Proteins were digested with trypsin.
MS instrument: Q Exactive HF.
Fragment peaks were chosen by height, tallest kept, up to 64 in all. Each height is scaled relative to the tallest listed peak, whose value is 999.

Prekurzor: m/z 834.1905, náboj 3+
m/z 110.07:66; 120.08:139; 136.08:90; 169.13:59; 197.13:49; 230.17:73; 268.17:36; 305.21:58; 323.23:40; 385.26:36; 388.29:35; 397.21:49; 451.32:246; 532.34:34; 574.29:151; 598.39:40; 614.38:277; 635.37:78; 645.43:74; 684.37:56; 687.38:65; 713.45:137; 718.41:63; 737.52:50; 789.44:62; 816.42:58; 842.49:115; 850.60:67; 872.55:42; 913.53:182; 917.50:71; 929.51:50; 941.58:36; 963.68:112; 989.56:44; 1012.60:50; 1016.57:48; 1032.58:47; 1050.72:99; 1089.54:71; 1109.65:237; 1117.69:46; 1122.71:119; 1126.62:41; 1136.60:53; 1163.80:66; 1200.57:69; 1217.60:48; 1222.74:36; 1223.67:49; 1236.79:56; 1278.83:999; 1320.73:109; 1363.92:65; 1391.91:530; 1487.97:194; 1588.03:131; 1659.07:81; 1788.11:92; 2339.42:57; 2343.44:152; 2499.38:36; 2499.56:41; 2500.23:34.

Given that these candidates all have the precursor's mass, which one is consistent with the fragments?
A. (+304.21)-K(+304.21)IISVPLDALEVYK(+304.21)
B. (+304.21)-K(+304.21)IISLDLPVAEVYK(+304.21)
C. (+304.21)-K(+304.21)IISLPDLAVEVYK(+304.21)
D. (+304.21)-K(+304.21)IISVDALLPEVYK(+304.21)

Choice B, (+304.21)-K(+304.21)IISLDLPVAEVYK(+304.21). Match counts for b and y ions: 10 for A, 18 for B, 13 for C and 10 for D.

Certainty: very high, 99%
Peak annotations:
mz,ion
136.08,imm Y
169.13,internal PV-CO
197.13,internal PV
268.17,internal PVA
305.21,tag ion
397.21,internal PVAE
451.32,y1
614.38,y2
713.45,y3
737.52,b1
842.49,y4
850.60,b2
913.53,y5
963.68,b3
1012.60,y6
1050.72,b4
1109.65,y7
1163.80,b5
1222.74,y8
1278.83,b6
1320.73,y9-NH3
1363.92,a7
1391.91,b7
1588.03,b9
1659.07,b10
1788.11,b11